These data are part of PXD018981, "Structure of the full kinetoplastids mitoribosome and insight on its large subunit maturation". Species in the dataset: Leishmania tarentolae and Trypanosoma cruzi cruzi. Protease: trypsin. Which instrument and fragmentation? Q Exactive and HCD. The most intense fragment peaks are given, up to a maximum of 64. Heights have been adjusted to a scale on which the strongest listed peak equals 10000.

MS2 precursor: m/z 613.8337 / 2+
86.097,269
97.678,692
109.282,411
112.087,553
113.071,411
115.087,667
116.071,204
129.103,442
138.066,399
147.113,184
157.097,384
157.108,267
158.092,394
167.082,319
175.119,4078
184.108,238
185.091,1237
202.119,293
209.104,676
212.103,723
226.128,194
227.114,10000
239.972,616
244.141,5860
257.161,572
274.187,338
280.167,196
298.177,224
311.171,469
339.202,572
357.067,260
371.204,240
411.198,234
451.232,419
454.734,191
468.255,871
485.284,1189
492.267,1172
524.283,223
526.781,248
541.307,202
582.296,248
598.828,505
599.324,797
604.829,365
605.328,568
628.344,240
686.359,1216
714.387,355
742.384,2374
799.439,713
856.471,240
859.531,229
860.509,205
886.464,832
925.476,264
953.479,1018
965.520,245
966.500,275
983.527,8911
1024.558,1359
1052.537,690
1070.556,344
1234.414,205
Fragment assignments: immonium L/I (86.097) | immonium R-NH3 (112.087) | internal PS-CO (157.097) | y1-H2O (157.108) | y1-NH3 (158.092) | internal PS-H2O (167.082) | y1 (175.119) | internal NP-CO (184.108) | internal PS (185.091) | internal NP (212.103) | b2-H2O (226.128) | b2-NH3 (227.114) | b2 (244.141) | y2-NH3 (257.161) | y2 (274.187) | internal PSL-H2O (280.167) | internal PSL (298.177) | internal PNV (311.171) | y3-NH3 (371.204) | b4-NH3 (411.198) | y4-NH3 (468.255) | y4 (485.284) | y9++ (492.267) | b5-NH3 (524.283) | b10++ (526.781) | b5 (541.307) | y5-NH3 (582.296) | y5 (599.324) | precursor-H2O++ (604.829) | precursor-NH3++ (605.328) | b6 (628.344) | y6 (686.359) | a7 (714.387) | b7 (742.384) | y7 (799.439) | y8 (886.464) | b9 (953.479) | y9-H2O (965.520) | y9-NH3 (966.500) | y9 (983.527) | a10 (1024.558) | b10 (1052.537)
Peptide call: SRPSLSNPNVR (prob. 0.99)
PTMs: none | Chemical formula: C50H87N19O17 | Theoretical neutral mass: 1225.6527 Da | Intensity explained: 86% | Cleavages seen: 8 of 10 | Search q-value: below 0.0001 | Protein match: Uncharacterized protein (LtaPh_1507700, A0A640KDV4) | Species: Leishmania tarentolae | Order not fixed by the main ion series: S1-R2, P8-N9